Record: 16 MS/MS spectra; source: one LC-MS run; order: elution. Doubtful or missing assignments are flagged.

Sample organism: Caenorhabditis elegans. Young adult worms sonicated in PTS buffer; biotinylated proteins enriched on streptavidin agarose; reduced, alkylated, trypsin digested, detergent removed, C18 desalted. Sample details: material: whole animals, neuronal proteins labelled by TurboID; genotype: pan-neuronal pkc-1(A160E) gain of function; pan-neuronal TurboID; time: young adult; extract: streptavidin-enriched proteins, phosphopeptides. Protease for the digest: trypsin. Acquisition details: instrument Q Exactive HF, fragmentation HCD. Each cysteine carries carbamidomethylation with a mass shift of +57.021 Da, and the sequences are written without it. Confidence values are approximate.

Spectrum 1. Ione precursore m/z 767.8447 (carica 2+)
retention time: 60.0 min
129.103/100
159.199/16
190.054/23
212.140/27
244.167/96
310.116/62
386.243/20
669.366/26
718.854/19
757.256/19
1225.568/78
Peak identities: 244.17 -> y2, 386.24 -> y4, 669.37 -> y7, 1225.57 -> y12, 310.12 -> b2, 129.10 -> y1-H2O, 212.14 -> b2-H3PO4, 718.85 -> parent-H3PO4 2+
Sequence: KT[+79.9663]PEDTNPADAAPK
Probability: 0.90

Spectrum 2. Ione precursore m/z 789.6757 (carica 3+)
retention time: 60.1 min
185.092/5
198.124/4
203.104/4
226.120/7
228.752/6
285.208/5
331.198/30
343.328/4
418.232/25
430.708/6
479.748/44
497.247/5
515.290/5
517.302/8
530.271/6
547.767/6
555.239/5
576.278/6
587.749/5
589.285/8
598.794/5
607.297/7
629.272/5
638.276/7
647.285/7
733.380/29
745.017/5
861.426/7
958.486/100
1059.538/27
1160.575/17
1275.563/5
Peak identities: 331.20 -> y3, 418.23 -> y4, 517.30 -> y5, 733.38 -> y7, 861.43 -> y8, 958.49 -> y9, 479.75 -> y9 2+, 1059.54 -> y10, 530.27 -> y10 2+, 1160.58 -> y11, 285.21 -> b2, 515.29 -> b4, 555.24 -> b10-H3PO4 2+, 185.09 -> internal-SP, 198.12 -> internal-PQ-CO, 203.10 -> internal-TT, 226.12 -> internal-PQ
Sequence: KRTES[+79.9663]EAS[+79.9663]GTTTPQSEVSPSK
Probability: 0.45
Other contenders: KRT[+79.9663]ESEAS[+79.9663]GTTTPQSEVSPSK 0.15; KRT[+79.9663]ES[+79.9663]EASGTTTPQSEVSPSK 0.10; KRTES[+79.9663]EASGT[+79.9663]TTPQSEVSPSK 0.10
Too few site-determining ions to place the modification firmly.

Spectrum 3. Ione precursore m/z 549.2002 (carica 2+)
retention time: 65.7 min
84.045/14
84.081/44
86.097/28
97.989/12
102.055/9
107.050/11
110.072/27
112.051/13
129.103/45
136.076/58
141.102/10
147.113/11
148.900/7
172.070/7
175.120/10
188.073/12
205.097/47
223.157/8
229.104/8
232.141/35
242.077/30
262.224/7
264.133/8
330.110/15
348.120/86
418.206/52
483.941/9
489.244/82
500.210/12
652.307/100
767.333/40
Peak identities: 175.12 -> y1, 232.14 -> y2, 418.21 -> y4, 489.24 -> y5, 652.31 -> y6, 767.33 -> y7, 348.12 -> b3-H3PO4, 500.21 -> parent-H3PO4 2+, 84.05 -> immonium E-H2O, 102.06 -> immonium E, 136.08 -> immonium Y
Sequence: S[+79.9663]YDYAGEGR
Probability: 0.99

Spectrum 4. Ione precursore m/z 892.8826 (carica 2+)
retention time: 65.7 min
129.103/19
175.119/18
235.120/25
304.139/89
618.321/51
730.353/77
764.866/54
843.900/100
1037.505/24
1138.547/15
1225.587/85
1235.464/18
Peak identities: 175.12 -> y1, 618.32 -> y6, 1037.51 -> y10, 1138.55 -> y11, 1225.59 -> y12, 730.35 -> y14 2+, 764.87 -> y15-H3PO4 2+, 843.90 -> parent-H3PO4 2+, 235.12 -> internal-PH
Sequence: SAS[+79.9663]PHSTSGQFPGTSTR
Probability: 0.85

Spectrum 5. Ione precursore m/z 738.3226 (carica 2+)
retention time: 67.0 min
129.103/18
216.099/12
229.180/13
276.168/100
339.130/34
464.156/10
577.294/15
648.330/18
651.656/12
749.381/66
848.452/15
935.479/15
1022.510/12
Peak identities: 276.17 -> y2, 577.29 -> y5, 648.33 -> y6, 749.38 -> y7, 848.45 -> y8, 935.48 -> y9, 1022.51 -> y10, 216.10 -> b2
Sequence: QSS[+79.9663]ASSVTASVDTR
Probability: 0.85
Other contenders: QS[+79.9663]SASSVTASVDTR 0.10
Too few site-determining ions to place the modification firmly.

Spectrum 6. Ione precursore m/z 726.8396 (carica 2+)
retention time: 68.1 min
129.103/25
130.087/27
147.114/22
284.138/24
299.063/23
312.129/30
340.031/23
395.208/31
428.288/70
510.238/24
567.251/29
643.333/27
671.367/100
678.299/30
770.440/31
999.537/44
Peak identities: 147.11 -> y1, 428.29 -> y4, 671.37 -> y6, 770.44 -> y7, 999.54 -> y9, 129.10 -> y1-H2O, 130.09 -> y1-NH3
Sequence: TS[+79.9663]NATQVDQPLAK
Probability: 0.65
Other contenders: T[+79.9663]SNATQVDQPLAK 0.20
Too few site-determining ions to place the modification firmly.

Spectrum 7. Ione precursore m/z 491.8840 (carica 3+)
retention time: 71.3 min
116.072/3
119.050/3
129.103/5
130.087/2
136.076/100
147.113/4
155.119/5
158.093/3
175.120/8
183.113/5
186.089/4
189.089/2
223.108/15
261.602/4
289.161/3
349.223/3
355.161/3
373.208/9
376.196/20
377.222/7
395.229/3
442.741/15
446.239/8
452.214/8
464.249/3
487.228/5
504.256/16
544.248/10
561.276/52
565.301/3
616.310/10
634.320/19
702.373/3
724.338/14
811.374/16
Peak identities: 175.12 -> y1, 289.16 -> y2, 376.20 -> y3, 504.26 -> y4, 561.28 -> y5, 724.34 -> y6, 811.37 -> y7, 189.09 -> b2, 158.09 -> y1-NH3, 487.23 -> y4-NH3, 544.25 -> y5-NH3, 355.16 -> b4-H3PO4, 452.21 -> b5-H3PO4, 565.30 -> b6-H3PO4, 186.09 -> internal-GQ, 395.23 -> internal-PPLS, 136.08 -> immonium Y
Sequence: STS[+79.9663]PPLSYGQSNR
Probability: 0.95

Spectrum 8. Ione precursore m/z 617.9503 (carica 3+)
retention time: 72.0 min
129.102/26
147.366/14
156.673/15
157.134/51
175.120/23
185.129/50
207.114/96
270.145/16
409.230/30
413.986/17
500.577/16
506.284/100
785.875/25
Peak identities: 175.12 -> y1, 409.23 -> y3, 506.28 -> y4, 185.13 -> b2, 157.13 -> a2
Sequence: LAALS[+79.9663]HDNSIDEPPHR
Probability: 0.55
Other contenders: LAALSHDNS[+79.9663]IDEPPHR 0.35
Too few site-determining ions to place the modification firmly.

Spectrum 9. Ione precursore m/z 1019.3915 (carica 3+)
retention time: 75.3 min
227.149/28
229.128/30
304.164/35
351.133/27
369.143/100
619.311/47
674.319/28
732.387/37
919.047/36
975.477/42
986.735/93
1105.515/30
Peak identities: 304.16 -> y2, 619.31 -> y5, 732.39 -> y6, 975.48 -> y8, 674.32 -> y11 2+, 986.74 -> parent-H3PO4 3+
Sequence: ADES[+79.9663]EDHEEAEEEEDKENEISVEER
Probability: 0.60

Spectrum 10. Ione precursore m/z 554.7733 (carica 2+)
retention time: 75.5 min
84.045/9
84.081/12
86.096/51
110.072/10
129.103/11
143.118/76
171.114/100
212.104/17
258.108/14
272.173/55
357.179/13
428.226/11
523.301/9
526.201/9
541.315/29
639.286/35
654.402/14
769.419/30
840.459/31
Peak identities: 272.17 -> y2, 526.20 -> y4, 639.29 -> y5, 171.11 -> b2, 357.18 -> b4, 428.23 -> y4-H3PO4, 541.32 -> y5-H3PO4, 654.40 -> y6-H3PO4, 769.42 -> y7-H3PO4, 840.46 -> y8-H3PO4, 143.12 -> a2, 258.11 -> internal-AAD, 86.10 -> immonium L/I
Sequence: VAADIISS[+79.9663]PR
Probability: 0.95

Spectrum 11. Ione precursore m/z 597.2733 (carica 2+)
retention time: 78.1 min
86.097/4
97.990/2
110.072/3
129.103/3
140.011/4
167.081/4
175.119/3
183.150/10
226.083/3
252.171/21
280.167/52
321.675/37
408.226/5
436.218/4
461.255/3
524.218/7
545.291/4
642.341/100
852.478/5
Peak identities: 175.12 -> y1, 545.29 -> y4, 642.34 -> y5, 321.68 -> y5 2+, 852.48 -> y7, 461.26 -> y8-H3PO4 2+, 86.10 -> immonium L/I
Sequence: SSS[+79.9663]PIPPLCR
Probability: 0.90

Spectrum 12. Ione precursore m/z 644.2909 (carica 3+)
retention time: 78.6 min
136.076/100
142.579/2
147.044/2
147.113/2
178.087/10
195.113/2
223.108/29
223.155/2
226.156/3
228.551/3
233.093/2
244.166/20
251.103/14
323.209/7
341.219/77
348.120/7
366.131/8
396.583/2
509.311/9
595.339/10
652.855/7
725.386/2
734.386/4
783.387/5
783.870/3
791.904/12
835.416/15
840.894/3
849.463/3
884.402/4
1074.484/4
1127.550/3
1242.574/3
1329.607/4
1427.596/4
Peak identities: 147.11 -> y1, 244.17 -> y2, 341.22 -> y3, 509.31 -> y5, 840.89 -> y15 2+, 884.40 -> y16 2+, 251.10 -> b2, 366.13 -> b3, 226.16 -> y2-H2O, 323.21 -> y3-H2O, 595.34 -> y12-H3PO4 2+, 652.86 -> y13-H3PO4 2+, 734.39 -> y14-H3PO4 2+, 791.90 -> y15-H3PO4 2+, 835.42 -> y16-H3PO4 2+, 233.09 -> b2-H2O, 348.12 -> b3-H2O, 223.11 -> a2, 195.11 -> internal-PP, 136.08 -> immonium Y
Sequence: YSDYDGTSRLPS[+79.9663]PAPPK
Probability: 0.80
Other contenders: YSDYDGTS[+79.9663]RLPSPAPPK 0.10; YSDYDGT[+79.9663]SRLPSPAPPK 0.05
Too few site-determining ions to place the modification firmly.

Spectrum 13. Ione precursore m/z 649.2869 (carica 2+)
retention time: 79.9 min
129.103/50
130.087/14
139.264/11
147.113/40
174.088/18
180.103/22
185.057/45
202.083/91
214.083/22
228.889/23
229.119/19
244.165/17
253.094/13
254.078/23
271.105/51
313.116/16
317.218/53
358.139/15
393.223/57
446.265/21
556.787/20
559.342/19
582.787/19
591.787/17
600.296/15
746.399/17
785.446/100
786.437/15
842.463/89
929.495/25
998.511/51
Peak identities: 147.11 -> y1, 317.22 -> y3, 446.27 -> y4, 559.34 -> y5, 785.45 -> y7, 393.22 -> y7 2+, 842.46 -> y8, 929.50 -> y9, 202.08 -> b2, 129.10 -> y1-H2O, 130.09 -> y1-NH3, 998.51 -> y10-H3PO4, 556.79 -> y11-H3PO4 2+, 185.06 -> b2-NH3, 271.11 -> b3-H3PO4, 358.14 -> b4-H3PO4, 174.09 -> a2, 600.30 -> parent-H3PO4 2+
Sequence: SNS[+79.9663]SGPEIEGLK
Probability: 0.98

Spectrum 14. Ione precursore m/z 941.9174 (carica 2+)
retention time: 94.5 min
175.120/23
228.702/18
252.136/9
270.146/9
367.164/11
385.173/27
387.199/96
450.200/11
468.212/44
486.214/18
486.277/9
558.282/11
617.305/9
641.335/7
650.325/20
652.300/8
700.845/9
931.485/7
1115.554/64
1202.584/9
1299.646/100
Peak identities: 175.12 -> y1, 387.20 -> y3, 486.28 -> y4, 617.31 -> y5, 931.49 -> y9, 1115.55 -> y11, 558.28 -> y11 2+, 1202.58 -> y12, 1299.65 -> y13, 650.33 -> y13 2+, 700.85 -> y14 2+, 270.15 -> b3-H3PO4, 385.17 -> b4-H3PO4, 486.21 -> b5-H3PO4
Sequence: SS[+79.9663]LDTPSPSGGSLMVPDR
Probability: 0.60
Other contenders: S[+79.9663]SLDTPSPSGGSLMVPDR 0.35; SSLDT[+79.9663]PSPSGGSLMVPDR 0.05
Too few site-determining ions to place the modification firmly.

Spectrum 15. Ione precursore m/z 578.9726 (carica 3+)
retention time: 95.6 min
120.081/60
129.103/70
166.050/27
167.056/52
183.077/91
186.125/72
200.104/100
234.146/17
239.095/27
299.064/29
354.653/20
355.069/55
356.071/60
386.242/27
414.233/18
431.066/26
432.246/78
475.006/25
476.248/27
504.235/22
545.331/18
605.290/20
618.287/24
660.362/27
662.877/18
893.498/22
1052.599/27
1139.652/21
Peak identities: 234.15 -> y2, 432.25 -> y4, 545.33 -> y5, 660.36 -> y6, 200.10 -> b2, 129.10 -> y1-H2O, 414.23 -> y4-H2O, 1052.60 -> y10-H2O, 662.88 -> y13-H3PO4 2+, 183.08 -> b2-NH3
Sequence: AQIGKS[+79.9663]PSLLDIPTSK
Probability: 0.50
Other contenders: AQIGKSPS[+79.9663]LLDIPTSK 0.40
Too few site-determining ions to place the modification firmly.

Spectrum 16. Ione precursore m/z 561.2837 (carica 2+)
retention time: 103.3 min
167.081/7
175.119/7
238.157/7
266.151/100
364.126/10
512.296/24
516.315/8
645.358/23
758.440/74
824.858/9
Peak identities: 175.12 -> y1, 516.32 -> y4, 645.36 -> y5, 758.44 -> y6, 364.13 -> b3, 167.08 -> b2-H3PO4, 266.15 -> b3-H3PO4, 512.30 -> parent-H3PO4 2+
Sequence: S[+79.9663]PVLEVLER
Probability: 0.99